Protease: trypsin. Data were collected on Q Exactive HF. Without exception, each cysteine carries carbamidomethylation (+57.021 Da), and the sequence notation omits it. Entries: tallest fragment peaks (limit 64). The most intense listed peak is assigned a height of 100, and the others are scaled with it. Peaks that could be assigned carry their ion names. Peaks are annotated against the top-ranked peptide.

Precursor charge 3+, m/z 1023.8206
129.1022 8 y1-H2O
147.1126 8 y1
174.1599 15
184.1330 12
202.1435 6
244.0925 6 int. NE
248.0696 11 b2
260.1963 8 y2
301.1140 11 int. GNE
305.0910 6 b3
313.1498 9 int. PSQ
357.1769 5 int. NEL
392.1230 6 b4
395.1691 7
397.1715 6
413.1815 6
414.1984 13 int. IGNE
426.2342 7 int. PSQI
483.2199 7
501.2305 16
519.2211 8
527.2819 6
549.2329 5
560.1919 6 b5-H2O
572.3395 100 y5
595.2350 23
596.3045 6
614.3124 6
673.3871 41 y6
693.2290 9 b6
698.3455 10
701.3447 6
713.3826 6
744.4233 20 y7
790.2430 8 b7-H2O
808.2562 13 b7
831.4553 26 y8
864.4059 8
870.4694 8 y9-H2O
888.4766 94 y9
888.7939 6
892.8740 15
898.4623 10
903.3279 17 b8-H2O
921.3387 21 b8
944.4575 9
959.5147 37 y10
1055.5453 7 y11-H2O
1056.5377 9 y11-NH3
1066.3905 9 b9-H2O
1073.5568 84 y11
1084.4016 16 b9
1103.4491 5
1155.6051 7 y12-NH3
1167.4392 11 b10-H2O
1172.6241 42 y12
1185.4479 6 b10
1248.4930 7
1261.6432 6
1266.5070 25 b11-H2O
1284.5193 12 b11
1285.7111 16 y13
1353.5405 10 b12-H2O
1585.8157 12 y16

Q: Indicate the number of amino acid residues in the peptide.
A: 29 residues.

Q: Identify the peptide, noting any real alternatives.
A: SCGSWDDIYTVSIGNELVNAGSATPSQIK
Confidence: very strong
Close rivals: none in contention

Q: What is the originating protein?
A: Cell surface mannoprotein MP65 (MP65, Q59XX2), residues 205 to 233.

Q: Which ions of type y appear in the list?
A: y1, y2, y5, y6, y7, y8, y9, y10, y11, y12, y13 and y16.

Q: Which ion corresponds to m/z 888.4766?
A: m/z 888.4766 is y9: the last 9 residues (GSATPSQIK), charge 1+.